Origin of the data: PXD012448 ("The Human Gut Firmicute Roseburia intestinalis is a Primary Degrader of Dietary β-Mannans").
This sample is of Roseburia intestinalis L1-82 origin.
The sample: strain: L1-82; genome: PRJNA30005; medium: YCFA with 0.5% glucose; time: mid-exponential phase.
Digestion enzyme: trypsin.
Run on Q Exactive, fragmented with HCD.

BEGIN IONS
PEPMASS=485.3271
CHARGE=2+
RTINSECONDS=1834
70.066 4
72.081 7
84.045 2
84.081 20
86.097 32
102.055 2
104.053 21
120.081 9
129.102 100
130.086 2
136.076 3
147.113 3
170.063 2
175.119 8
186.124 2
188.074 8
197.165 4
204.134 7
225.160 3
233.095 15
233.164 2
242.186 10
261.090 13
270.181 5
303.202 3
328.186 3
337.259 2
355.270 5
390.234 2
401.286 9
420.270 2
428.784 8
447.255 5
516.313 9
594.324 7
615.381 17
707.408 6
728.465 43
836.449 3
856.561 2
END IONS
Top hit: LKLVDIIR
Confidence: almost certain, 99%
Mods: none; Matched intensity: 44%; Backbone bonds with an ion: 6 of 7; Protein: 6-phosphogluconolactonase (pgl_2, C7GD36); Protein positions: 180-187; Organism: Roseburia intestinalis; Observed mass: 968.640 Da
Peak identities: y1 = 175.119 | y3 = 401.286 | y4 = 516.313 | y5 = 615.381 | y6 = 728.465 | y7 = 856.561 | y7++ = 428.784 | b2 = 242.186 | b3 = 355.270 | y7-NH3++ = 420.270 | b2-NH3 = 225.160 | b3-H2O = 337.259 | int(LVD) = 328.186 | imm V = 72.081 | imm K-NH3 = 84.081 | imm L/I = 86.097
Probably co-isolated: MELFGSVGK, charge 2, m/z 484.25; its peaks: y1 = 147.113 | y2 = 204.134 | b2 = 261.090 | y3 = 303.202 | y4 = 390.234 | y5 = 447.255 | y6 = 594.324 | y7 = 707.408 | y8 = 836.449